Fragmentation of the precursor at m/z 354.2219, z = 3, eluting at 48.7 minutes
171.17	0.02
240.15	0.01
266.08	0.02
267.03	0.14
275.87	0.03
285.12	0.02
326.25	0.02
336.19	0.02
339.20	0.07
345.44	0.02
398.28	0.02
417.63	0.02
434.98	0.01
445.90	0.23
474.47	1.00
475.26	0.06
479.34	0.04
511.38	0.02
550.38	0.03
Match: IGGIGLAFK[Carbamidomethyl]K
Confidence in the match: more likely than not
Competing matches: IGGIGLAFKK[Carbamidomethyl] (less likely)
Assigned peaks (first sequence):
171.17	0.02 b2
240.15	0.01 unassigned
266.08	0.02 unassigned
267.03	0.14 unassigned
275.87	0.03 y4++
285.12	0.02 unassigned
326.25	0.02 unassigned
336.19	0.02 unassigned
339.20	0.07 unassigned
345.44	0.02 unassigned
398.28	0.02 b5
417.63	0.02 unassigned
434.98	0.01 unassigned
445.90	0.23 y8++
474.47	1.00 y9++
475.26	0.06 unassigned
479.34	0.04 y3
511.38	0.02 b6
550.38	0.03 y4

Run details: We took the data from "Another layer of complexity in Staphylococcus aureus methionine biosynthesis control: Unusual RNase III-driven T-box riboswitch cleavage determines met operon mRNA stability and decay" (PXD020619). Sample origin: Staphylococcus aureus subsp. aureus str. Newman. Experimental condition: strain: Newman; material: cells; medium: chemically defined medium without methionine; treatment: methionine addition after methionine deprivation; dose: 10 mM methionine; time: 60 min after methionine addition; method: Orbitrap Elite, label-free. For digestion, trypsin was used. Precursor fragmentation: CID. The fragment scans are low resolution (about ±0.5 m/z).